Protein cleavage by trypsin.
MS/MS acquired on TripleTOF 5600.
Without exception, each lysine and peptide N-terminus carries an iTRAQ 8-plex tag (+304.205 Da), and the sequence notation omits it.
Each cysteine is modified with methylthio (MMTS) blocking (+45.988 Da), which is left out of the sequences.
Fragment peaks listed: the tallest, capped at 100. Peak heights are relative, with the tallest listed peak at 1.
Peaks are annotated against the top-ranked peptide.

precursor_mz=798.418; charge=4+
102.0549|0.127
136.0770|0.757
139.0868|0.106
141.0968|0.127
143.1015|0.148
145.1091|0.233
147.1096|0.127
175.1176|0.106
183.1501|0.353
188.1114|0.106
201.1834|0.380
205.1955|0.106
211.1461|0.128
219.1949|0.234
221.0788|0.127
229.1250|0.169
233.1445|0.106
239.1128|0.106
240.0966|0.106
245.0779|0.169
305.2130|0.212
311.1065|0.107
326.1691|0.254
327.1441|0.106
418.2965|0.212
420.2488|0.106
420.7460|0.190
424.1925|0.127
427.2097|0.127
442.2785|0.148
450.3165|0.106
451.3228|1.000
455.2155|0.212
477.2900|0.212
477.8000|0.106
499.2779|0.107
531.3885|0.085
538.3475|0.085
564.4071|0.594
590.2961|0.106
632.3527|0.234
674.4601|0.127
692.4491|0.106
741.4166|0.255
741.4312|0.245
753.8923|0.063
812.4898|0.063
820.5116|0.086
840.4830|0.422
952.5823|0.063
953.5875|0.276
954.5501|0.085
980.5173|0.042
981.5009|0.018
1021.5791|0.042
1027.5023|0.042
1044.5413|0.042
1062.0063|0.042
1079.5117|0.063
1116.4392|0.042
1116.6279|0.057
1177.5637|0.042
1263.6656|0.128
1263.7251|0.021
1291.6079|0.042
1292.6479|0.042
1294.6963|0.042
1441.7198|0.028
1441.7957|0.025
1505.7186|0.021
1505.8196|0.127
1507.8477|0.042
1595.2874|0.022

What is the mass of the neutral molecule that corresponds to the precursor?
3189.643 Da, which is the difference m/z − 1.00728 multiplied by 4.

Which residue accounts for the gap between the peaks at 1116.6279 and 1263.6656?
For a gap of 147.0377, the match is methionine (M) with oxidation, with residue mass 147.0354.

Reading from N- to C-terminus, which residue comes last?
Lysine, i.e. K.

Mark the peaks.
mz,ion
102.0549,imm. E
136.0770,imm. Y
305.2130,intact tag
326.1691,int PID
420.7460,b5²⁺
424.1925,int IYM(+15.99)
442.2785,b1
451.3228,y1
455.2155,int EPID
477.2900,b6²⁺
564.4071,y2
692.4491,y3
741.4166,b4
812.4898,a5
820.5116,y4
840.4830,b5
953.5875,b6
980.5173,b14²⁺
1116.6279,b7
1263.6656,b8
1441.7957,b10-CH4SO
1505.8196,b10

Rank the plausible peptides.
HGLEVIYM(+15.99)IEPIDEYCVQQLK
Match confidence: near certain, 99%